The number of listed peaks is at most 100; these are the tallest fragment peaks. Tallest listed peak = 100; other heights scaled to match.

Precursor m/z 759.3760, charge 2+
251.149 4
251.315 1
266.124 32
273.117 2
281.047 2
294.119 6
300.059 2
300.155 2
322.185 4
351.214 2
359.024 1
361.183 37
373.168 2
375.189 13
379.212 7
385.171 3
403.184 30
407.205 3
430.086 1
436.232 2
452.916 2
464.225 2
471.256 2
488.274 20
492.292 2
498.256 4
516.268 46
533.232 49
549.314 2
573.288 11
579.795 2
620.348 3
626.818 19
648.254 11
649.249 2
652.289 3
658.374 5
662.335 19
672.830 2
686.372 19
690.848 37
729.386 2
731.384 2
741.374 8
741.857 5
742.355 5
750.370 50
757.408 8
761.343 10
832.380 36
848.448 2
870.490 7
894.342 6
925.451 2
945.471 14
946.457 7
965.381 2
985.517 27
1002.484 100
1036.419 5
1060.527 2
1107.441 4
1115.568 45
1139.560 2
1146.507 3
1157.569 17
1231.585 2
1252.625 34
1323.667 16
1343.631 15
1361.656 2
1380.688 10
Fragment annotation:
y3: 361.183
y5: 533.232
y6: 648.254
y7: 761.343
y8: 832.380
y9: 945.471
y10: 1002.484
y11: 1115.568
y12: 1252.625
y12++: 626.818
y13: 1323.667
y13++: 662.335
y14: 1380.688
y14++: 690.848
b3: 266.124
b4: 403.184
b5: 516.268
b6: 573.288
b7: 686.372
b8: 757.408
b8++: 379.212
b9: 870.490
b10: 985.517
b12: 1157.569
b14: 1343.631
y2-NH3: 273.117
y9-H2O++: 464.225
b4-H2O: 385.171
b5-H2O: 498.256
b12-H2O: 1139.560
a4: 375.189
a5: 488.274
a7: 658.374
p-H2O++: 750.370
internal HL: 251.149
internal ALD: 300.155
internal AHL: 322.185
Peptide: HGAHLGIALDGDADR [99%]
Formula: C63H100N22O22; Monoisotopic mass: 1516.7383 Da; Error: -0.5 ppm; Matched intensity: 88%; Backbone bonds with an ion: 12 of 14; Protein match: Phosphoglucosamine mutase (glmM, Q1D498); Location: 242-256; Organism: Myxococcus xanthus; Neutral mass: 1516.737 Da

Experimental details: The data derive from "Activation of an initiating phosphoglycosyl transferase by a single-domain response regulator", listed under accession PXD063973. The biological material was derived from Myxococcus xanthus DK 1622. Digestion: trypsin. These are HCD spectra acquired on Orbitrap Exploris 480.